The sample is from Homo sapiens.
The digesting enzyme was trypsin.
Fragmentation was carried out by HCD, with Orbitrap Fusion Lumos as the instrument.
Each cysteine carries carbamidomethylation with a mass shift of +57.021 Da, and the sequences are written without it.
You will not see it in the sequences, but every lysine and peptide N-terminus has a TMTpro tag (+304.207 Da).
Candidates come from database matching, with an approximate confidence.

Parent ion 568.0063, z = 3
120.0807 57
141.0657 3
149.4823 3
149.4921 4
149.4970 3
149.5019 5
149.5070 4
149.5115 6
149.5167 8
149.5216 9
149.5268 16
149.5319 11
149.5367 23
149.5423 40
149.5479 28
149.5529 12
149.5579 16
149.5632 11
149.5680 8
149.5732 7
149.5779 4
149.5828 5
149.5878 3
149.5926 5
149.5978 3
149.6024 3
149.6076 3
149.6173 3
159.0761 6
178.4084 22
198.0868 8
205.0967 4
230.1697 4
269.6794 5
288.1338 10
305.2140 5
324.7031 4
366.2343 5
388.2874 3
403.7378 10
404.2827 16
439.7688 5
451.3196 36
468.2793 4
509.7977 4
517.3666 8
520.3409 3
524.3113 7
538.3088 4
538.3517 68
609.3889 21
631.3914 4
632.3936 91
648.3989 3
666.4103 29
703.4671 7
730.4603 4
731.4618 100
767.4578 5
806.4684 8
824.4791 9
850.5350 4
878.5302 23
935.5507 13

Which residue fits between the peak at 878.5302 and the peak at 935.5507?
The distance between the peaks is 57.0205, which fits the residue mass of glycine (G), 57.0215.

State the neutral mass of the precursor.
Applying (m/z − 1.00728) × 3 yields 1700.997 Da.

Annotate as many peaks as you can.
mz,ion
120.0807,Imm-F
141.0657,GT-H2O internal
159.0761,GT internal
205.0967,FG internal
269.6794,y2^2
305.2140,tag ion
324.7031,y4-H2O^2
403.7378,y6-H2O^2
404.2827,b1
451.3196,y1
517.3666,b2
520.3409,y2-H2O
538.3517,y2
609.3889,y3
632.3936,b3
648.3989,y4-H2O
666.4103,y4
703.4671,a4
731.4618,b4
767.4578,y5
806.4684,y6-H2O
824.4791,y6
850.5350,a5
878.5302,b5
935.5507,b6

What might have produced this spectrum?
{"VLDVFGTGASK": 0.99}

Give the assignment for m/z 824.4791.
The signal at m/z 824.4791 is annotated y6: the last 6 residues (GTGASK), charge 1+.